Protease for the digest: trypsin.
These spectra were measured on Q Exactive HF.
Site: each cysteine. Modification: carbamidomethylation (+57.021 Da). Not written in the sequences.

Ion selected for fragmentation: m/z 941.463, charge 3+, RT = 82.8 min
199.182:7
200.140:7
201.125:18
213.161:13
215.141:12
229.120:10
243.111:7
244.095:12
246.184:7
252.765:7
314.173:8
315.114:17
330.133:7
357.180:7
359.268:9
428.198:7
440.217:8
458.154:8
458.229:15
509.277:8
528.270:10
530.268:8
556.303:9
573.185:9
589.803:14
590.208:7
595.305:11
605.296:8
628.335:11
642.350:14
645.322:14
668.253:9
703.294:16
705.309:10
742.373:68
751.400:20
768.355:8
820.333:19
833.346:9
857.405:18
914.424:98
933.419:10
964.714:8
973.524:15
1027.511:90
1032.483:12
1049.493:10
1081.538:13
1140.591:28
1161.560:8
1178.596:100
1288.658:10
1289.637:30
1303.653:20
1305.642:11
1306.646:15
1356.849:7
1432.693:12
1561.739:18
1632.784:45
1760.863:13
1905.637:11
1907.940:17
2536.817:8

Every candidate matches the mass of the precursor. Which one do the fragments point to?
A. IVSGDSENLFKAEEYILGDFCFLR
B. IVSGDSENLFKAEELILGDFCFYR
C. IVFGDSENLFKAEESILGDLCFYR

A - IVSGDSENLFKAEEYILGDFCFLR.

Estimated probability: 90%
Ions assigned: 914.42 (y7+); 1027.51 (y8+); 742.37 (y5+); 1632.78 (y13+); 1140.59 (y9+); 1303.65 (y10+); 857.41 (y6+); 1561.74 (y12+); 1907.94 (y15+); 458.23 (int. KAEE); 1760.86 (y14+); 213.16 (b2+); 1432.69 (y11+); 244.10 (int. EN); 1032.48 (b19-NH3++); 595.31 (y4+); 330.13 (int. AEE); 200.14 (int. KA); 357.18 (int. ENL)